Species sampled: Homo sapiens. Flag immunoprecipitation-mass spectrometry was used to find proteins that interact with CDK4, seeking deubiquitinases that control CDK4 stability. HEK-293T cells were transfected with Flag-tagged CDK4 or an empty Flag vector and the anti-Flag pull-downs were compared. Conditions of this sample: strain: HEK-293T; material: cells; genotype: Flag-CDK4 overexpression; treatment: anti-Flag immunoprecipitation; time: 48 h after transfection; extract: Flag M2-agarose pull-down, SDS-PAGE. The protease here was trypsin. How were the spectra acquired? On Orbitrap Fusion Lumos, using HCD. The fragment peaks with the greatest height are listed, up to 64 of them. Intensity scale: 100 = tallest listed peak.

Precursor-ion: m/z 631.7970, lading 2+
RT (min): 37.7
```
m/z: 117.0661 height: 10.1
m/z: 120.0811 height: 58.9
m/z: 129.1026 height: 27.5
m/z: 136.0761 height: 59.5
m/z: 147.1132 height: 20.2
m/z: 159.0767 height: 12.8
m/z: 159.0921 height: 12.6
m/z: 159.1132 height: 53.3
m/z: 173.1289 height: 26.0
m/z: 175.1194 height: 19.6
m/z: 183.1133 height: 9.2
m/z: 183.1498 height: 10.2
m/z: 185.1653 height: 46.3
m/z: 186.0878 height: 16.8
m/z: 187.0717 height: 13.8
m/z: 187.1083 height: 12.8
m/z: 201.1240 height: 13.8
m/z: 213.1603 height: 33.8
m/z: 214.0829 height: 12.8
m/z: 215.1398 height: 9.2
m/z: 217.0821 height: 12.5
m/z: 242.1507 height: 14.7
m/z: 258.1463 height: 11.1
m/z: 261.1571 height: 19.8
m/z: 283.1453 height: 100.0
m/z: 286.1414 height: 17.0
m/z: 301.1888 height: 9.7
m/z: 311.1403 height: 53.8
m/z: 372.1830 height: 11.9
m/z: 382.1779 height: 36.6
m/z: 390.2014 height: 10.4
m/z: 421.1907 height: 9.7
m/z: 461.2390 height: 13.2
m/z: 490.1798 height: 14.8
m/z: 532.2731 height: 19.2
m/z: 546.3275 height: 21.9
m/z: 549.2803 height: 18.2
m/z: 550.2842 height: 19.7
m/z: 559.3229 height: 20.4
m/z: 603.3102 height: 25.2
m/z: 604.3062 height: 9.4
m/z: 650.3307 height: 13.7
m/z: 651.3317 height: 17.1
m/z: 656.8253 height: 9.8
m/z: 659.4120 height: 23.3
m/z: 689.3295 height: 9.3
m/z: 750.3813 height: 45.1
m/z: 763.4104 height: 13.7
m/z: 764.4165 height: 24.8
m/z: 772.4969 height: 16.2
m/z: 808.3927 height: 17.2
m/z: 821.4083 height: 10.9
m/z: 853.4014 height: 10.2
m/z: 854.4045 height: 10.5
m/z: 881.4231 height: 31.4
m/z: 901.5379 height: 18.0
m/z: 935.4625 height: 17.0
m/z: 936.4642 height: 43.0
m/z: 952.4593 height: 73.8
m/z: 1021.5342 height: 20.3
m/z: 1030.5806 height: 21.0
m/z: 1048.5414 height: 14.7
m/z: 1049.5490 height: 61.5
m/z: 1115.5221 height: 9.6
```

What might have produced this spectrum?
FYAMFAAAENK
Est. probability: 0.99

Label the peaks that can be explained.
imm(F) (120.0811) | y1-H2O (129.1026) | imm(Y) (136.0761) | y1 (147.1132) | y2 (261.1571) | a2 (283.1453) | b2 (311.1403) | b3 (382.1779) | y3 (390.2014) | AMFA internal (421.1907) | y4 (461.2390) | y5 (532.2731) | y6 (603.3102) | y7 (750.3813) | y8 (881.4231) | y9 (952.4593) | y10 (1115.5221)